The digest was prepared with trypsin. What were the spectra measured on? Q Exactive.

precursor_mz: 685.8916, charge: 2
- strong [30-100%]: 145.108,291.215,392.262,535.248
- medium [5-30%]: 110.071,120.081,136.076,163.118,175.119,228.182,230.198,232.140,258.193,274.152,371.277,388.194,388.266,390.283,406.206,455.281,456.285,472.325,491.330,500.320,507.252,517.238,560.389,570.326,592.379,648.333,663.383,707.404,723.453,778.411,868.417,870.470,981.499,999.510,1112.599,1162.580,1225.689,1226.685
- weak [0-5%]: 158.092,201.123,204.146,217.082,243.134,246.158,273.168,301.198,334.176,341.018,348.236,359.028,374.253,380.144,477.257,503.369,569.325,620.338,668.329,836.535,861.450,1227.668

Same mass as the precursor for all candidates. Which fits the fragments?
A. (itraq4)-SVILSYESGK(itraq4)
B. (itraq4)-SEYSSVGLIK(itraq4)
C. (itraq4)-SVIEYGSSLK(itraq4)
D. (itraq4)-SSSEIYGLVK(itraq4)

(itraq4)-SSSEIYGLVK(itraq4), candidate D.

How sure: firm
Peaks accounted for:
136.076  immonium Y
145.108  tag ion
204.146  a(1)
232.140  b(1)
291.215  y(1)
334.176  internal-IYG
388.194  b(3)-H2O
390.283  y(2)
406.206  b(3)
503.369  y(3)
507.252  a(4)
517.238  b(4)-H2O
535.248  b(4)
560.389  y(4)
570.326  y(9)(2+)
620.338  a(5)
648.333  b(5)
723.453  y(5)
836.535  y(6)
868.417  b(7)
981.499  b(8)